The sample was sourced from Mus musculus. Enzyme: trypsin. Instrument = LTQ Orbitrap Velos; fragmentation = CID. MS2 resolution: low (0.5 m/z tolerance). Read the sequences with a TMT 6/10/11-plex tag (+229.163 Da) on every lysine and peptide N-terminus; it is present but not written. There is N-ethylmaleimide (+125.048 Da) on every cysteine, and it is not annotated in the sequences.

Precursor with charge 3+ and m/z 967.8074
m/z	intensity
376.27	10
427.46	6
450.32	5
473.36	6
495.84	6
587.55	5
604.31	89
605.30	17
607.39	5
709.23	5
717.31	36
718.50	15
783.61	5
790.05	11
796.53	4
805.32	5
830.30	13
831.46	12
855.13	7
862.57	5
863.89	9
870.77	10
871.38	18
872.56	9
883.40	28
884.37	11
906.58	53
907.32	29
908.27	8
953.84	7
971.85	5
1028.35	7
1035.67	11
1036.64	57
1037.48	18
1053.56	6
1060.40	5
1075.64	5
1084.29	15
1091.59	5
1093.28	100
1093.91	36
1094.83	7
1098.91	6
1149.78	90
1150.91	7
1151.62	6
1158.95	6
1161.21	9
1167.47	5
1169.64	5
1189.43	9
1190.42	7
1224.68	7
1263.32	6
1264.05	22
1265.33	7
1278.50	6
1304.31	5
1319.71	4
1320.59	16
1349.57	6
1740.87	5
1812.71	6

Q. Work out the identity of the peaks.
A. {"376.27": "y1", "450.32": "b2", "604.31": "y2", "605.30": "y2 iso1", "709.23": "b5", "717.31": "y3", "718.50": "y3 iso1", "796.53": "b6", "830.30": "y4", "871.38": "b14++", "883.40": "b7", "884.37": "b7 iso1", "906.58": "b15++", "971.85": "b16++", "1036.64": "b17++", "1053.56": "y15++", "1093.28": "b18++", "1149.78": "b19++", "1189.43": "y18-H2O++ or y18-NH3++", "1264.05": "b20++", "1319.71": "b11", "1740.87": "b14"}

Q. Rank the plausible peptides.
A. GYGDSSSPPEIEEYAMELLCK, very strong, 99%

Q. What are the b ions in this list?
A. b2, b5, b6, b7, b11, b14, b15, b16, b17, b18, b19 and b20.

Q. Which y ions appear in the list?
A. y1, y2, y3, y4 and y15.

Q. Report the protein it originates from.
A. Bifunctional epoxide hydrolase 2 (Ephx2, P34914), residues 293 to 313.